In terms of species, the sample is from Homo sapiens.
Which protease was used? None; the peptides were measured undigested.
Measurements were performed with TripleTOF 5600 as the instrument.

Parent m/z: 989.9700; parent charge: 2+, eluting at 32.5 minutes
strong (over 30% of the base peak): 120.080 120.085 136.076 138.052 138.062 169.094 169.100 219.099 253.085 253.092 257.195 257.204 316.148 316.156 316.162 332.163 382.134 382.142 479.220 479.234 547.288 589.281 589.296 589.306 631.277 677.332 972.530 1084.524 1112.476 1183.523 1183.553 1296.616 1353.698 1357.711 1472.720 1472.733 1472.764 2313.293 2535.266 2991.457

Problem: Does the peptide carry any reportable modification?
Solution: No modification to report.

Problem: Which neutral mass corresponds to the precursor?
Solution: The m/z less the proton mass (1.00728), all multiplied by 2, is 1977.925 Da.

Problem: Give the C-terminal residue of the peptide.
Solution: Glutamate, symbol E.

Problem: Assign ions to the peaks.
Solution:
219.099 → y2+
316.148 → y3+
479.220 → y4+
253.092 → b2+
382.134 → b3+
1112.476 → b9+
1183.523 → b10+
1296.616 → b11+
677.332 → b12++
332.163 → YPA internal
120.080 → imm F
136.076 → imm Y

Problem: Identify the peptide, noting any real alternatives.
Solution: DHEATLRCWALGFYPAE 0.99

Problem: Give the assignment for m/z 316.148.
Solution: m/z 316.148, ion y3+, the last 3 residues (PAE), charge 1+.

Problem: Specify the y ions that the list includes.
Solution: y2, y3 and y4.

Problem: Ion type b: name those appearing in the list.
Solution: b2, b3, b9, b10, b11 and b12.